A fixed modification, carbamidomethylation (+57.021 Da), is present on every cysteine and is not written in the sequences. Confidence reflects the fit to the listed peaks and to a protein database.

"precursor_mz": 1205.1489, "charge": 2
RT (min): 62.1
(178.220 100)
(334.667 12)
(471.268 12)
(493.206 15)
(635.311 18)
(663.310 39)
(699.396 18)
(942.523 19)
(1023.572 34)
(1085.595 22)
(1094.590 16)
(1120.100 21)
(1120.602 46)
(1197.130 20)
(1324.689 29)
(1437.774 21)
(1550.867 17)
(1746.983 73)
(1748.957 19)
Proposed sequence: VAPEEHPVLLTEAPLNPK(+114.04)ANR [strong, 90%]
Calculated monoisotopic mass: 2408.2812 Da
Precursor mass error: +0.8 ppm
Backbone bonds with an ion: 9 of 20
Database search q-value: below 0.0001
Peak identities:
(178.220 100) ?
(334.667 12) ?
(471.268 12) ?
(493.206 15) internal PEEH
(635.311 18) a6
(663.310 39) b6
(699.396 18) y5
(942.523 19) y16^2+
(1023.572 34) y8
(1085.595 22) b10
(1094.590 16) y9
(1120.100 21) y19^2+
(1120.602 46) y19^2+ isotope
(1197.130 20) ?
(1324.689 29) y11
(1437.774 21) y12
(1550.867 17) y13
(1746.983 73) y15
(1748.957 19) ?

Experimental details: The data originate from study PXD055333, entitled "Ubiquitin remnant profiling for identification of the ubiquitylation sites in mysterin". The material is from Homo sapiens. Conditions of this sample: strain: HEK293T; material: cells; genotype: mysterin RZ finger mutant (H4509A) overexpression; extract: K-ε-GG ubiquitin remnant peptide enrichment. Digestion: trypsin. The instrument was Orbitrap Fusion Lumos, and the fragmentation method was HCD.